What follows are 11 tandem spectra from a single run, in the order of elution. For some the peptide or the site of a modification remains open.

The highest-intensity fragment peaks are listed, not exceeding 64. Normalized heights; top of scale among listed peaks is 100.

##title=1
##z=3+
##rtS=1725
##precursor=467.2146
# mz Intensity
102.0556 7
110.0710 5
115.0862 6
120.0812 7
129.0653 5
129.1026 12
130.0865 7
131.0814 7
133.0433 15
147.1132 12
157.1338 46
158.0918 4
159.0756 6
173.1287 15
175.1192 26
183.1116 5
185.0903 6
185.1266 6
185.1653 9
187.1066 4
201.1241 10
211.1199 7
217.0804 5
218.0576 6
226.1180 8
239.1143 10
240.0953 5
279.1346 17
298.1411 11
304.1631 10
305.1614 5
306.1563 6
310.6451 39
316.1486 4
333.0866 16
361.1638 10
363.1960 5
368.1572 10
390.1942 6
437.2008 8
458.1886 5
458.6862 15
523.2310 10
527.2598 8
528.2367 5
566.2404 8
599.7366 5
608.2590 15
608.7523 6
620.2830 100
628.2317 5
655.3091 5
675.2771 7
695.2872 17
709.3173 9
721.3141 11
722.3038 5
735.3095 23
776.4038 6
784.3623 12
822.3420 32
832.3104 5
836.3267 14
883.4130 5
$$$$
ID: AIC(cam)GDVEQHNEK (0.98)
Fragment ions: 102.0556 is E immonium, 110.0710 is H immonium, 129.1026 is y1-H2O, 130.0865 is y1-NH3, 133.0433 is C(cam) immonium, 147.1132 is y1, 157.1338 is a2, 185.1266 is b2, 390.1942 is y3, 527.2598 is y4, 528.2367 is y9 2+, 599.7366 is y10-NH3 2+, 608.2590 is y10 2+, 655.3091 is y5, 784.3623 is y6, 883.4130 is y7

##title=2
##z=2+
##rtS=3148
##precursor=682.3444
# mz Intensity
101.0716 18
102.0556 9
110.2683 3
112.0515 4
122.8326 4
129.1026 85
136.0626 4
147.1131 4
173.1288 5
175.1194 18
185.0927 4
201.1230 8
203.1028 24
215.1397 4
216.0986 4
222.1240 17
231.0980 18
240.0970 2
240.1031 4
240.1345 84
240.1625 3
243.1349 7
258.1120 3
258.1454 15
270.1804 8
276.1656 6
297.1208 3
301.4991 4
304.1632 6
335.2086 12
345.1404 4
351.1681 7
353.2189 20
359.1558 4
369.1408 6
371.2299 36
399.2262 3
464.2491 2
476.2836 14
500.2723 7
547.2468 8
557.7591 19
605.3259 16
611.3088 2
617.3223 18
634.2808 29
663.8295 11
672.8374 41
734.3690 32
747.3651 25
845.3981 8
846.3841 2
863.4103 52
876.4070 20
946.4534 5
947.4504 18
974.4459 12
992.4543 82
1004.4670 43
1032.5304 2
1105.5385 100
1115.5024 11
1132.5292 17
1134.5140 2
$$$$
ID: EKLEEEESLTR via the M+1 peak (0.99)
Fragment ions: 102.0556 is a1, 173.1288 is internal-SL-CO, 175.1194 is y1, 201.1230 is internal-SL, 215.1397 is internal-LT, 240.1345 is b2-H2O, 243.1349 is internal-LE, 258.1454 is b2, 276.1656 is y2, 353.2189 is b3-H2O, 371.2299 is b3, 476.2836 is y4, 500.2723 is b4, 605.3259 is y5, 611.3088 is b5-H2O, 617.3223 is y10 2+, 672.8374 is parent-H2O 2+, 734.3690 is y6, 845.3981 is y7-H2O, 846.3841 is y7-NH3, 863.4103 is y7, 992.4543 is y8, 1105.5385 is y9

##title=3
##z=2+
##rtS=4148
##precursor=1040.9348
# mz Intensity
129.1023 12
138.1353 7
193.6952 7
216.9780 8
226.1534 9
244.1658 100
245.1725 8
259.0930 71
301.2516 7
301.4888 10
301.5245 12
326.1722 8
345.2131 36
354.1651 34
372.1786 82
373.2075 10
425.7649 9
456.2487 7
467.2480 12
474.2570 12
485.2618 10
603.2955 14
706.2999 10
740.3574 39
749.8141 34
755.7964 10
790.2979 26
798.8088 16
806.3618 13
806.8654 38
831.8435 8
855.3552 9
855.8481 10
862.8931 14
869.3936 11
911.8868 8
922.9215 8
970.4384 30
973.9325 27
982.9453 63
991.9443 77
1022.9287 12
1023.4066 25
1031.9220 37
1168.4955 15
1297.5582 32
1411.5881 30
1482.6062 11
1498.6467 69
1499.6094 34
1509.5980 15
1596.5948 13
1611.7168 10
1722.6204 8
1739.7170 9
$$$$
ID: EELLSNES(ph)ETEHEETPK (0.95)
Fragment ions: 129.1023 is y1-H2O, 226.1534 is y2-H2O, 244.1658 is y2, 259.0930 is b2, 345.2131 is y3, 354.1651 is b3-H2O, 372.1786 is b3, 456.2487 is y4-H2O, 467.2480 is b4-H2O, 474.2570 is y4, 485.2618 is b4, 603.2955 is y5, 706.2999 is y12-H3PO4 2+, 740.3574 is y6, 749.8141 is y13-H3PO4 2+, 790.2979 is y13-NH3 2+, 798.8088 is y13 2+, 806.3618 is y14-H3PO4 2+, 855.3552 is y14 2+, 862.8931 is y15-H3PO4 2+, 869.3936 is y7, 911.8868 is y15 2+, 970.4384 is y8, 991.9443 is parent-H3PO4 2+, 1031.9220 is parent-H2O 2+, 1168.4955 is y10-H3PO4, 1297.5582 is y11-H3PO4, 1411.5881 is y12-H3PO4, 1498.6467 is y13-H3PO4, 1509.5980 is y12, 1596.5948 is y13, 1611.7168 is y14-H3PO4, 1739.7170 is b15-H3PO4

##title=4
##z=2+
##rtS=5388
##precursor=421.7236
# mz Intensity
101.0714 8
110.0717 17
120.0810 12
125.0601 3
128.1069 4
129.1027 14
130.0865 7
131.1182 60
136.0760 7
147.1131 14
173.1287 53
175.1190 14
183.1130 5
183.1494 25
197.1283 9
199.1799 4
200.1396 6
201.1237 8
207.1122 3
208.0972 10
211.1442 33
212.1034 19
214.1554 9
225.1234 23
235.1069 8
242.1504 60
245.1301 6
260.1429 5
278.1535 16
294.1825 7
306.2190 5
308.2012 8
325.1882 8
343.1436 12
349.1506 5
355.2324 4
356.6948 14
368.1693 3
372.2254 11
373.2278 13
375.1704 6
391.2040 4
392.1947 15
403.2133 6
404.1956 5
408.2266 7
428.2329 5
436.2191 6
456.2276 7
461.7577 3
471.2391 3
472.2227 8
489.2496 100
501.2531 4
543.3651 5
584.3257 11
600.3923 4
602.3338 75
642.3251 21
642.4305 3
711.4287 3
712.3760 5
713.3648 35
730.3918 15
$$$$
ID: TVSFNFK (0.45) or VTSFNFK (0.35) or something else (0.20)
Fragment ions for the first candidate: 120.0810 is F immonium, 129.1027 is y1-H2O, 130.0865 is y1-NH3, 147.1131 is y1, 173.1287 is a2, 183.1130 is b2-H2O, 201.1237 is b2, 278.1535 is y4 2+, 294.1825 is y2, 391.2040 is y3-NH3, 408.2266 is y3, 642.3251 is y5

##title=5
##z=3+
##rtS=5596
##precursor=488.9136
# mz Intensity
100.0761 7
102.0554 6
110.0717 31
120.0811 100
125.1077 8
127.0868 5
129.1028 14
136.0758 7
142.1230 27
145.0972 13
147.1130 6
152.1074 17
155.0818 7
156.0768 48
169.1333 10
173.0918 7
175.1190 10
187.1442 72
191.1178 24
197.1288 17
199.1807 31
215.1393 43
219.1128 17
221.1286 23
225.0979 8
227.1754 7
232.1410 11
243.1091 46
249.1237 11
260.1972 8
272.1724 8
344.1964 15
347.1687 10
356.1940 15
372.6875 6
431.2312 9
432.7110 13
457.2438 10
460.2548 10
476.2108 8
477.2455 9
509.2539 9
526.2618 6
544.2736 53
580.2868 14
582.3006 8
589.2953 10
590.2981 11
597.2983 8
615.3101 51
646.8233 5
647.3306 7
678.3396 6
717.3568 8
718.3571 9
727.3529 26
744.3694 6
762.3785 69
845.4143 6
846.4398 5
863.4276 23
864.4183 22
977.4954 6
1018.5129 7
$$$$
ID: ATESVLHFAGYNR (0.98)
Fragment ions: 102.0554 is E immonium, 110.0717 is H immonium, 120.0811 is F immonium, 136.0758 is Y immonium, 145.0972 is a2, 155.0818 is b2-H2O, 173.0918 is b2, 175.1190 is y1, 432.7110 is y7 2+, 509.2539 is y4, 580.2868 is y5, 582.3006 is y10 2+, 646.8233 is y11 2+, 647.3306 is y11 2+ isotope, 727.3529 is y6, 864.4183 is y7, 977.4954 is y8

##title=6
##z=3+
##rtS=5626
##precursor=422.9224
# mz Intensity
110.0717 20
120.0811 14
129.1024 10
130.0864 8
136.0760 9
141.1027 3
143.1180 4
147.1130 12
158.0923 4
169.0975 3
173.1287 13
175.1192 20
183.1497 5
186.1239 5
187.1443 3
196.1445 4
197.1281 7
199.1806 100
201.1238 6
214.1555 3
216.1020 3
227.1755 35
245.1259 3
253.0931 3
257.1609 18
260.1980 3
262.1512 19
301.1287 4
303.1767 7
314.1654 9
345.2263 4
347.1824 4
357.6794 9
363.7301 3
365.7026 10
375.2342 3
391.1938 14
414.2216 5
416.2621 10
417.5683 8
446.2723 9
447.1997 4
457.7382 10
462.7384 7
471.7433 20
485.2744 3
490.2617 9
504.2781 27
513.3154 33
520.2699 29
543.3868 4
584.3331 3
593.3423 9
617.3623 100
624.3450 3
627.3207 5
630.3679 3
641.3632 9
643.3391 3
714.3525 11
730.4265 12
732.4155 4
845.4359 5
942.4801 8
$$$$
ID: GLK(cam)EVGLPLQR (0.25) or (cam)-GLKEVGLPLQR (0.05) or something else (0.70)
Fragment ions for the first candidate: 143.1180 is a2, 158.0923 is y1-NH3, 175.1192 is y1, 257.1609 is y4 2+, 303.1767 is y2, 416.2621 is y3, 485.2744 is b4, 513.3154 is y4, 641.3632 is b6

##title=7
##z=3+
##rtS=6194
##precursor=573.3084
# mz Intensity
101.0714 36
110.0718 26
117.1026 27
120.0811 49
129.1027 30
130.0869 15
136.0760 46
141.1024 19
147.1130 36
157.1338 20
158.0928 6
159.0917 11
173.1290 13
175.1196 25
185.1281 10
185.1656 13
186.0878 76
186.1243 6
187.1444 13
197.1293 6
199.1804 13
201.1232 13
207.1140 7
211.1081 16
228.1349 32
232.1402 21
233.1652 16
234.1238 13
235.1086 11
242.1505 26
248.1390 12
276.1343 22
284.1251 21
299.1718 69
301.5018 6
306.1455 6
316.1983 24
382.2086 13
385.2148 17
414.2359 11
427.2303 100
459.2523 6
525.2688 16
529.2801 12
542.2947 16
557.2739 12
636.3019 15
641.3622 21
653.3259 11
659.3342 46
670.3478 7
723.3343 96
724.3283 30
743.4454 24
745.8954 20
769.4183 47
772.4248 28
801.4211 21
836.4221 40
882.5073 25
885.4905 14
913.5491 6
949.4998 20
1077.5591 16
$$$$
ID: VQDK(cam)IQLISNM(ox)LDK (0.70) or something else (0.30)
Fragment ions: 101.0714 is Q immonium, 129.1027 is y1-H2O, 130.0869 is y1-NH3, 147.1130 is y1, 211.1081 is b2-NH3, 228.1349 is b2, 385.2148 is b6 2+, 414.2359 is internal-DK(cam)I, 542.2947 is internal-QDK(cam)I, 636.3019 is y5, 641.3622 is b5, 659.3342 is y6-CH4SO, 723.3343 is y6, 745.8954 is y12 2+, 769.4183 is b6, 772.4248 is y7-CH4SO, 801.4211 is y13-NH3 2+, 836.4221 is y7, 882.5073 is b7, 949.4998 is y8, 1077.5591 is y9

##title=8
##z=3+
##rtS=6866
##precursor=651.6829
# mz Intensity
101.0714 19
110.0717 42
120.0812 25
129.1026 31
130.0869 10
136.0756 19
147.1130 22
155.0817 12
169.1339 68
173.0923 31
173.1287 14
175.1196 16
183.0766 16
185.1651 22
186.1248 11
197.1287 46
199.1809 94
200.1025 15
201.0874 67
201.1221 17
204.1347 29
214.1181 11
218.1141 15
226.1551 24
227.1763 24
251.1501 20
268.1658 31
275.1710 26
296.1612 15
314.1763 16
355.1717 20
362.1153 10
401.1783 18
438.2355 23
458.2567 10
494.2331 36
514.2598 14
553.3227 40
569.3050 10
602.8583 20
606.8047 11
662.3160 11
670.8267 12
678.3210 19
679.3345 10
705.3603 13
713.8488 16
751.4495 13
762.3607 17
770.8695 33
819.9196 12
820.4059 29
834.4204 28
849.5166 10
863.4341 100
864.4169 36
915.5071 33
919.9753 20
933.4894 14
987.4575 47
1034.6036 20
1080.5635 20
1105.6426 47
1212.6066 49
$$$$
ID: IISGQQLPKPPDSMLGDR via the M+1 peak (0.90)
Fragment ions: 101.0714 is Q immonium, 175.1196 is y1, 199.1809 is a2, 227.1763 is b2, 401.1783 is internal-SGQQ, 438.2355 is internal-KPPD, 494.2331 is y9 2+, 606.8047 is y11 2+, 678.3210 is y6, 819.9196 is y15 2+, 863.4341 is y16 2+, 919.9753 is y17 2+, 987.4575 is y9, 1212.6066 is y11

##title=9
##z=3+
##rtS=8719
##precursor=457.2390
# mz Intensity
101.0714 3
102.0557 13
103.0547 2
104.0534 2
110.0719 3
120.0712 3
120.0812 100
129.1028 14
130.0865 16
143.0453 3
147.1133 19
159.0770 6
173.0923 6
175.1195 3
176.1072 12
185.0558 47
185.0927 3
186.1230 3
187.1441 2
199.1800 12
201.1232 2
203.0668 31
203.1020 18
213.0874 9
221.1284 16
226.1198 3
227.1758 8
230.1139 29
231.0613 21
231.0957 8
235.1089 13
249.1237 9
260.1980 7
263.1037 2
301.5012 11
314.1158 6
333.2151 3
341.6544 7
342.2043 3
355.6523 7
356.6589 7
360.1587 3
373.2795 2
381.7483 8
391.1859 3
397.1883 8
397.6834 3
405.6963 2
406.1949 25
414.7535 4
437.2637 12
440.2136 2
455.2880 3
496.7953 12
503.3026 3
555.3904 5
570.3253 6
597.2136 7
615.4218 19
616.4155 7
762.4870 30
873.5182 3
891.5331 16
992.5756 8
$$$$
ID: DDFTEFGK(cam)LLK (0.75) or something else (0.25)
Fragment ions: 102.0557 is E immonium, 120.0812 is F immonium, 129.1028 is y1-H2O, 130.0865 is y1-NH3, 147.1133 is y1, 187.1441 is y3 2+, 199.1800 is internal-LL-CO, 203.0668 is a2, 203.1020 is internal-TE-CO, 213.0874 is internal-TE-H2O, 221.1284 is internal-FT-CO, 227.1758 is internal-LL, 231.0613 is b2, 231.0957 is internal-TE, 235.1089 is internal-DF-CO, 249.1237 is internal-FT, 260.1980 is y2, 263.1037 is internal-DF, 373.2795 is y3, 381.7483 is y6 2+, 437.2637 is y7-H2O 2+, 496.7953 is y8 2+, 570.3253 is y9 2+, 615.4218 is y5, 762.4870 is y6, 873.5182 is y7-H2O, 891.5331 is y7, 992.5756 is y8

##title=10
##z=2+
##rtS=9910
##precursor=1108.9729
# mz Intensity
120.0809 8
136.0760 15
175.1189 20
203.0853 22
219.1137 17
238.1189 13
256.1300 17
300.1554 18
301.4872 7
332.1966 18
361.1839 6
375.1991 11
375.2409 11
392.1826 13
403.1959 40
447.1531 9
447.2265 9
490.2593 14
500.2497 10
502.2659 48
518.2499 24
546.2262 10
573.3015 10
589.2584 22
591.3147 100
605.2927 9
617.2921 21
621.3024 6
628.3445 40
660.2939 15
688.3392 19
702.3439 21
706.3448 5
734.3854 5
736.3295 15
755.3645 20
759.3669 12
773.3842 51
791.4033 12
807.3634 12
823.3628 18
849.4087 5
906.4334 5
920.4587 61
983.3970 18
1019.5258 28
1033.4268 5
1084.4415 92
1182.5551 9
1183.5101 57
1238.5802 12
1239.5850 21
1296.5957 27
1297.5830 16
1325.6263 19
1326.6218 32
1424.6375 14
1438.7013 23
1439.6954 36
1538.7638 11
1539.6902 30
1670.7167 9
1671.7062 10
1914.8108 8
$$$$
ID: MAVDEMDQLVTC(cam)SMDDTVR via the M+1 peak (0.99)
Fragment ions: 175.1189 is y1, 203.0853 is b2, 375.2409 is y3, 490.2593 is y4, 546.2262 is b5, 605.2927 is y5, 736.3295 is y6, 823.3628 is y7, 983.3970 is y8, 1033.4268 is b9, 1084.4415 is y9, 1183.5101 is y10, 1296.5957 is y11, 1424.6375 is y12, 1539.6902 is y13, 1670.7167 is y14, 1671.7062 is y14 isotope, 1914.8108 is y16

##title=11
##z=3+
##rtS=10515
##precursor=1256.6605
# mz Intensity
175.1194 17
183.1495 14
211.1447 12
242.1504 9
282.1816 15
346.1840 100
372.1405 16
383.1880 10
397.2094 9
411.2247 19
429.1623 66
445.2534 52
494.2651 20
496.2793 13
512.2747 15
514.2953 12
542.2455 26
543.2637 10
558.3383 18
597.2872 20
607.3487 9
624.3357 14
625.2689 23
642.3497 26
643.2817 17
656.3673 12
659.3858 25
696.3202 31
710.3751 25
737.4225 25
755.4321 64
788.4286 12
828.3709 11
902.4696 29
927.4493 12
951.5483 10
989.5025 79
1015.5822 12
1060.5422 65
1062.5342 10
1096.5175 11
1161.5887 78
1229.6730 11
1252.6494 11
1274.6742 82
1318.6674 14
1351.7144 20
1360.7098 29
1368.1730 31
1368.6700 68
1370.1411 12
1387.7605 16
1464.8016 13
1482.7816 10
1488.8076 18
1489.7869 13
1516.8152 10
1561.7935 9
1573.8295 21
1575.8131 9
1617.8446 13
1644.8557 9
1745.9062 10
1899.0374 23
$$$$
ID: VEATLQLPVDDAVISESTPIAETILTASNETLVGNR via the M+1 peak (0.99)
Fragment ions: 175.1194 is y1, 183.1495 is internal-LP-CO, 211.1447 is internal-LP, 242.1504 is internal-LQ, 282.1816 is internal-PIA, 346.1840 is y3, 411.2247 is internal-PIAE, 445.2534 is y4, 496.2793 is b5-H2O, 512.2747 is internal-PIAET, 558.3383 is y5, 597.2872 is internal-PVDDAV, 624.3357 is b6-H2O, 642.3497 is b6, 659.3858 is y6, 737.4225 is b7-H2O, 755.4321 is b7, 788.4286 is y7, 902.4696 is y8, 951.5483 is b9, 989.5025 is y9, 1060.5422 is y10, 1161.5887 is y11, 1252.6494 is b12, 1274.6742 is y12, 1351.7144 is b13, 1387.7605 is y13, 1464.8016 is b14, 1488.8076 is y14, 1617.8446 is y15, 1899.0374 is y18

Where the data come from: Sample details: organism: Gallus gallus; fraction: high-pH fraction 7. Digested with trypsin. Instrument and fragmentation method: Q Exactive, HCD.